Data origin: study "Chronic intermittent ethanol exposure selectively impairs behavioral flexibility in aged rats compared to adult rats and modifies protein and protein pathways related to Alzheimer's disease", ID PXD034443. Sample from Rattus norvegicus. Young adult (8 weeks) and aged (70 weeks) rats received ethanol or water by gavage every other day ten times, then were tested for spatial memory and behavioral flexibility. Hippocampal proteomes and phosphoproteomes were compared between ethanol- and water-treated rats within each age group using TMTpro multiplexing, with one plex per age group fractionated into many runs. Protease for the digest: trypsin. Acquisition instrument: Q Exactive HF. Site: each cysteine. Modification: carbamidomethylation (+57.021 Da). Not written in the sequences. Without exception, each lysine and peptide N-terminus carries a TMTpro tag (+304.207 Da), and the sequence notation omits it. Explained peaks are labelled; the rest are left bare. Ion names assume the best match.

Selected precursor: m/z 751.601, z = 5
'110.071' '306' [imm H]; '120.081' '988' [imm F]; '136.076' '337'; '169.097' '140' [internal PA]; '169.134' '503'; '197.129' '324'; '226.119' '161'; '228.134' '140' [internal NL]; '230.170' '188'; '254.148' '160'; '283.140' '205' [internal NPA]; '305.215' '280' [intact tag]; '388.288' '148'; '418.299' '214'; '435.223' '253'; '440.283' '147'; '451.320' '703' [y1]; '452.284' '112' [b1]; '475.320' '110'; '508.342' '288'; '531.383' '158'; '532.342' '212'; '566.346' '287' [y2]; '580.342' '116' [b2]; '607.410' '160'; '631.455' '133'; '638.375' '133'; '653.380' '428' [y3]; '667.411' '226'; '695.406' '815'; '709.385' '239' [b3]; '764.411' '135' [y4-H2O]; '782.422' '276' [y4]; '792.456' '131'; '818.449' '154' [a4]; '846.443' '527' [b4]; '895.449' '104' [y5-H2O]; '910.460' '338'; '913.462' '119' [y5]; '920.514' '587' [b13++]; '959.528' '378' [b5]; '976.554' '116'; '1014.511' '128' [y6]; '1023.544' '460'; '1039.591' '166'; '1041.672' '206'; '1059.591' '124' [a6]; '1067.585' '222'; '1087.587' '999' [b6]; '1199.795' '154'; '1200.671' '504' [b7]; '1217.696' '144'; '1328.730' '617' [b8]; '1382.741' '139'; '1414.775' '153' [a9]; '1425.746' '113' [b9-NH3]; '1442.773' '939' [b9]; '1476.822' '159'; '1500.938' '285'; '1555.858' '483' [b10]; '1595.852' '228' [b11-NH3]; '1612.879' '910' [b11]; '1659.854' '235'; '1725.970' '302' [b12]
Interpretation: FQEHLQLQNLGINPANIGFSTLTMESDK
Match confidence: firm
Mods: only the fixed ones; Intensity explained: 61%